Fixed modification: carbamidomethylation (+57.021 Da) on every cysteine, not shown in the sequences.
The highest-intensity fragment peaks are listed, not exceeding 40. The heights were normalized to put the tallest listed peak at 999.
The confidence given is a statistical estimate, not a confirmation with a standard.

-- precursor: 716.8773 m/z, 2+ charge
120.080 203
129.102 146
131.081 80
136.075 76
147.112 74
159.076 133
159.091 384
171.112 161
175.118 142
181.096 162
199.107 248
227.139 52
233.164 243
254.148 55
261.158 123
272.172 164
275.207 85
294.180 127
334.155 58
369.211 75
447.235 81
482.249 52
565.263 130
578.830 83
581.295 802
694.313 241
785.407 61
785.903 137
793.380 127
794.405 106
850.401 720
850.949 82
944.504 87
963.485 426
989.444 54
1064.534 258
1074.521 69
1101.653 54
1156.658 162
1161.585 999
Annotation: y10 1161.585, y10++ 581.295, y7 850.401, y8 963.485, y9 1064.534, int PT 199.107, y5 694.313, imm(F) 120.080, int PT-H2O 181.096, int LG 171.112, y1 175.118, b2 159.076, y6 793.380, a2 131.081, b4 369.211, b3-H2O 254.148, y8++ 482.249
Assignment: SAIPTLGVEFQDR - confident
Mods: none; Theoretical neutral mass: 1431.7358 Da; Intensity explained: 65%; Bond coverage: 8 of 12; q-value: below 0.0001; Organism: Caenorhabditis elegans; Order not fixed by the main ion series: S1-A2, E9-D12

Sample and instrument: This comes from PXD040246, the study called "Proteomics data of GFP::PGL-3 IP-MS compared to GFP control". Biological source: Caenorhabditis elegans. Experimental condition: material: embryos; treatment: heat stress (26 °C); extract: GFP-Trap immunoprecipitation. The proteins underwent trypsin digestion. The fragmentation method was HCD, and the measurements were made on Orbitrap Exploris 480.